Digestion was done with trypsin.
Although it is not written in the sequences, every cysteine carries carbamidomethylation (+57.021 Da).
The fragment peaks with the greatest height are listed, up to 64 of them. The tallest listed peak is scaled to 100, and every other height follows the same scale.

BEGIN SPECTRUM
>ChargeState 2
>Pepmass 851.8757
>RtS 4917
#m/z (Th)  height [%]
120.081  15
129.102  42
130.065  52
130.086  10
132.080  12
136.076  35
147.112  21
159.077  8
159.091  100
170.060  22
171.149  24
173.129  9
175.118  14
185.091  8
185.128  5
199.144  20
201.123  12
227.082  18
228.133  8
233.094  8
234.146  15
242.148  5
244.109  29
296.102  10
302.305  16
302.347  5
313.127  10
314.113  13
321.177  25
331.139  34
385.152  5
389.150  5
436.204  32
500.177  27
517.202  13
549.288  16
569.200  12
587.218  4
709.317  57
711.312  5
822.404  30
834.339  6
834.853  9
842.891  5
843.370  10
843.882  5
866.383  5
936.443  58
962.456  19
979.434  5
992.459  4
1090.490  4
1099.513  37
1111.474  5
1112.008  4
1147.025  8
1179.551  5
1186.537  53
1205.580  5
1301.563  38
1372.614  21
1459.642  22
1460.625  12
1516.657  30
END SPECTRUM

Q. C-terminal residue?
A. That is lysine (K).

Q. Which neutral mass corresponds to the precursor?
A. From (m/z − 1.00728) × 2 we get 1701.737 Da.

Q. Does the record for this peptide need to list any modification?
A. No, none.

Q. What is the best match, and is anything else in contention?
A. WGSADSYNLCLDSSK - 99%

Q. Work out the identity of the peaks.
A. y1-H2O at 129.102; y1-NH3 at 130.086; imm(Y) at 136.076; y1 at 147.112; internal SA at 159.077; imm(W) at 159.091; internal NL at 228.133; y2 at 234.146; b2 at 244.109; b3-H2O at 313.127; y3 at 321.177; b3 at 331.139; internal CLD at 389.150; y4 at 436.204; b5 at 517.202; y5 at 549.288; y6 at 709.317; y7 at 822.404; prec-NH3++ at 843.370; y8 at 936.443; y9 at 1099.513; y10 at 1186.537; y11 at 1301.563; y12 at 1372.614; y13 at 1459.642; y14 at 1516.657

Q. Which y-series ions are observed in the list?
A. y1, y2, y3, y4, y5, y6, y7, y8, y9, y10, y11, y12, y13 and y14.

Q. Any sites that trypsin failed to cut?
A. No, none.